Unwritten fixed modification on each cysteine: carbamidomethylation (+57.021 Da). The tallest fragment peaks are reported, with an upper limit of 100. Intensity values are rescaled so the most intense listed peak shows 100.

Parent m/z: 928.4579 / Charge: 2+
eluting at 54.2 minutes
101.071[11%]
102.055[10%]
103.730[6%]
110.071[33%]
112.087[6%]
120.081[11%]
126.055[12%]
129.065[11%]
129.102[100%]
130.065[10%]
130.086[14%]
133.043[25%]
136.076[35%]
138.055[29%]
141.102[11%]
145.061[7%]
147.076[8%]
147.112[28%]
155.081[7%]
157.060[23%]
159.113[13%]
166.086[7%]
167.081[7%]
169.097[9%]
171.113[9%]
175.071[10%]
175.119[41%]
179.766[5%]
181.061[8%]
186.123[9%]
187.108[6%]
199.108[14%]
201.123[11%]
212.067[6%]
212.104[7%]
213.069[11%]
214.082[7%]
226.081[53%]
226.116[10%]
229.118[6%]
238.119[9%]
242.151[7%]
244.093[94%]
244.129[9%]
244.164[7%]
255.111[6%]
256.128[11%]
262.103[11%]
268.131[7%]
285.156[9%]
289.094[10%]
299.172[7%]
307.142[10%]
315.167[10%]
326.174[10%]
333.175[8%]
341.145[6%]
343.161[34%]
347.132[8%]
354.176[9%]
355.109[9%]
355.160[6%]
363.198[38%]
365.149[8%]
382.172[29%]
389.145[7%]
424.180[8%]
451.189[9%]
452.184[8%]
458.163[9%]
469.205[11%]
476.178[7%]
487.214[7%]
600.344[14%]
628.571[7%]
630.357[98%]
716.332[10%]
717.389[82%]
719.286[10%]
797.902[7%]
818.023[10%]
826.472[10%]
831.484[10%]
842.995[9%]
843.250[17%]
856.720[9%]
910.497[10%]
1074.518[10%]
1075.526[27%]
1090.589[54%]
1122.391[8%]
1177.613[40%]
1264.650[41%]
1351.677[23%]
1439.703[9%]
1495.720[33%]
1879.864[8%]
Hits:
#1 SSSVGSSSSYPISPAVSRT [0.99]
Formula: C77H126N22O31; Monoisotopic mass: 1854.8959 Da; Precursor error: +2.9 ppm; Bond coverage: 10 of 18; Source protein: Plectin (PLEC, Q15149); Protein's organism: Homo sapiens; Order taken from the database: G5-S6, Y10-I12, P14-V16, S17-T19
Interpreted peaks: 363.20 [y3], 630.36 [y6], 717.39 [y7], 1090.59 [y10], 1177.61 [y11], 1264.65 [y12], 1351.68 [y13], 1495.72 [y15], 797.90 [y16^2], 175.07 [b2], 262.10 [b3], 102.06 [y1-H2O], 910.50 [y9-NH3], 157.06 [b2-H2O], 244.09 [b3-H2O], 343.16 [b4-H2O], 487.21 [b6-H2O], 147.08 [a2], 141.10 [int(PA-CO)], 145.06 [int(GS)], 159.11 [int(SV-CO)], 169.10 [int(PA)], 171.11 [int(AV)], 187.11 [int(SV)], 201.12 [int(IS)], 226.12 [int(SVG-H2O)], 238.12 [int(SPA-H2O)], 244.13 [int(SVG)], 256.13 [int(SPA)], 112.09 [imm(R-NH3)], 136.08 [imm(Y)]

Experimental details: The sample was obtained from Homo sapiens. Experimental condition: material: peripheral blood mononuclear cells; treatment: inflammatory stimulation plus dexamethasone; extract: nuclear proteins; method: Q Exactive LC-MS/MS. Fragmented by HCD.